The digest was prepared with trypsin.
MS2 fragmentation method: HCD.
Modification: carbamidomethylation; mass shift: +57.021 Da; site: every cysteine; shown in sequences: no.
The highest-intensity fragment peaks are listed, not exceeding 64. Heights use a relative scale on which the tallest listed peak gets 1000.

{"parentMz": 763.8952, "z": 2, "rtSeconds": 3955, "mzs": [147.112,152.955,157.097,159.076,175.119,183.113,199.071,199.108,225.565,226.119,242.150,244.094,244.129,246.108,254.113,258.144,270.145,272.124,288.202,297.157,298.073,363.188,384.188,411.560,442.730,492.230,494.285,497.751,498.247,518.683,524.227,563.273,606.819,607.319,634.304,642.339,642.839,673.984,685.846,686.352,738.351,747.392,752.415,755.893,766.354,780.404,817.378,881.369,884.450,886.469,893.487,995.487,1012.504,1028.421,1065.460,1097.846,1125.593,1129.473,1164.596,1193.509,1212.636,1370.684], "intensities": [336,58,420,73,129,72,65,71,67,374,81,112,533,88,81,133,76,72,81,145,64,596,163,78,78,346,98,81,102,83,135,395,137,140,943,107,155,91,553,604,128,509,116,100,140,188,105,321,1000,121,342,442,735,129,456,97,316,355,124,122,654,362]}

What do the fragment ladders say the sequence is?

With a charge of 2+, the precursor at m/z 763.8952 amounts to 1525.776 Da as a neutral molecule.

y ladder, starting at 19.018 for water plus a proton, read from the C-terminus:
y1 147.112: +128.094 = K
y3 363.188: +216.076 = a gap that could be D + T, or E + S
y4 492.230: +129.042 = E
y5 563.273: +71.043 = A
y6 634.304: +71.031 = A
y7 747.392: +113.088 = L/I
y8 884.450: +137.058 = H
y9 1012.504: +128.054 = Q
y10 1125.593: +113.089 = L/I
y11 1212.636: +87.043 = S
Delta mass, final y ion to intact peptide (MH+): 314.15 = a gap that could be Q + W

b series from the N-terminal end, starting value H+ (1.007):
b? 157.097: +156.090 = a gap that could be R, or G + V
b? 244.129: +87.032 = S
b? 780.404: +536.275 = a gap that this step does not resolve
b? 893.487: +113.083 = L/I
b? 1164.596: +271.109 = a gap that could be D + R
Final b -> MH+ less water: 344.18 = a gap that this step does not resolve

Between the cleavages of b 244.129 and y 1212.636, by the precursor mass: 71.03 = A

Partial sequence: (156.090 Da)SASLQHLAAE(216.076 Da)K. L is written for L/I.

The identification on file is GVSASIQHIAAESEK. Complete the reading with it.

156.090: GV, 156.090 by calculation
216.076: SE, 216.075 by calculation
Total: 1525.774 Da calculated, 1525.776 Da from the precursor.

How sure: very high
Annotation: 147.112 is y1; 157.097 is b2; 159.076 is SA internal; 226.119 is b3-H2O; 242.150 is IQ internal; 244.129 is b3; 246.108 is SAS internal; 254.113 is AAE-H2O internal; 258.144 is y2-H2O; 272.124 is AAE internal; 297.157 is b4-H2O; 363.188 is y3; 384.188 is b5-H2O; 442.730 is y8++; 492.230 is y4; 497.751 is y9-H2O++; 498.247 is y9-NH3++; 563.273 is y5; 606.819 is y11++; 607.319 is y11++ M+1; 634.304 is y6; 642.339 is y12++; 642.839 is y12++ M+1; 685.846 is y13++; 686.352 is y13++ M+1; 747.392 is y7; 780.404 is b8; 884.450 is y8; 893.487 is b9; 995.487 is y9-NH3; 1012.504 is y9; 1125.593 is y10; 1164.596 is b12; 1212.636 is y11; 1370.684 is y13